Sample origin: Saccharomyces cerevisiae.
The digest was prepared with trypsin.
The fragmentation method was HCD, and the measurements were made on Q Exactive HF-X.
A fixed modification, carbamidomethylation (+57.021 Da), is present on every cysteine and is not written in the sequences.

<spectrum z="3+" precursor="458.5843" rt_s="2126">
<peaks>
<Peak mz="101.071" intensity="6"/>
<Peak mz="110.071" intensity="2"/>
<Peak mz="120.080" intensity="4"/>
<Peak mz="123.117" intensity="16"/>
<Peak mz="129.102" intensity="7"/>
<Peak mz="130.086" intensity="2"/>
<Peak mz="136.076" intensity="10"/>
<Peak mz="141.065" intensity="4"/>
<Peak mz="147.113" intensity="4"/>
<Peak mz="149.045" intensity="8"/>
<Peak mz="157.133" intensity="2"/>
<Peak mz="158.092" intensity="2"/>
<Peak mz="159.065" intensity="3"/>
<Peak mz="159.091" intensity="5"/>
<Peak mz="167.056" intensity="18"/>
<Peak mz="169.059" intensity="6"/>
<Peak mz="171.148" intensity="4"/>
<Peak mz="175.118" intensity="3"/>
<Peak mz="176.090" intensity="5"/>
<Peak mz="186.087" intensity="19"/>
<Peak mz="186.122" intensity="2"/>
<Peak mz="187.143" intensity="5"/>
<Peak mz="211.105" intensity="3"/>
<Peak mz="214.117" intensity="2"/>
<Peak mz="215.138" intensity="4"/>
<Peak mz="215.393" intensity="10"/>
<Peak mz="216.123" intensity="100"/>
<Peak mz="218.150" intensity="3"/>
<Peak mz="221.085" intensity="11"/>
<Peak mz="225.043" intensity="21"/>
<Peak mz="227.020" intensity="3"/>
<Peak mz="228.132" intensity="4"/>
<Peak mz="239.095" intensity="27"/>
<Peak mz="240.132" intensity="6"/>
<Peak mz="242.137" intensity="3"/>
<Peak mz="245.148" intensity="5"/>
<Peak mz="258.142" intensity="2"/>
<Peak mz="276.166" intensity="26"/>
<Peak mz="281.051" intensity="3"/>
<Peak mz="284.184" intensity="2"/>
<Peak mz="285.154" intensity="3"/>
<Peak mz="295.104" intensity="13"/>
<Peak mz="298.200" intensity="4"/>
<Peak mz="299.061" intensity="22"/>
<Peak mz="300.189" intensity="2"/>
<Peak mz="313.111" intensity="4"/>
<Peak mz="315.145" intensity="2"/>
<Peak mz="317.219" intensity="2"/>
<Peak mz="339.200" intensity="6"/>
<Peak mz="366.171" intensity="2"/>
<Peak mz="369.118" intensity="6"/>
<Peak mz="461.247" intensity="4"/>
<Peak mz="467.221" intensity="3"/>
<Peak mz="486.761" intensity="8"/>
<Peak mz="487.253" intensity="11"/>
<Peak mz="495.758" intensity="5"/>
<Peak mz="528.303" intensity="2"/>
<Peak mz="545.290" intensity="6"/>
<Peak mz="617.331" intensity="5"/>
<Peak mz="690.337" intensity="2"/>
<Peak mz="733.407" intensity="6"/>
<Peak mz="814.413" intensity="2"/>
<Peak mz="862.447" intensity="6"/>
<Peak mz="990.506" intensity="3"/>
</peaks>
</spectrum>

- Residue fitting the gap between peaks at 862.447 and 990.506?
  The difference is 128.059, which corresponds to glutamine (Q), residue mass 128.059.

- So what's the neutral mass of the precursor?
  1372.731 Da, where the mass equals 3 times (m/z − 1.00728).

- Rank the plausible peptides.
  ANVVQETLKDTR
Conf.: almost certain, 99%
Next best: none found

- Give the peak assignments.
  101.071: imm. Q, 158.092: a2, 169.059: b2-NH3, 175.118: y1, 186.087: b2, 276.166: y2, 285.154: b3, 486.761: y8-H2O++, 487.253: y8-NH3++, 495.758: y8++, 545.290: y9++, 733.407: y6, 862.447: y7, 990.506: y8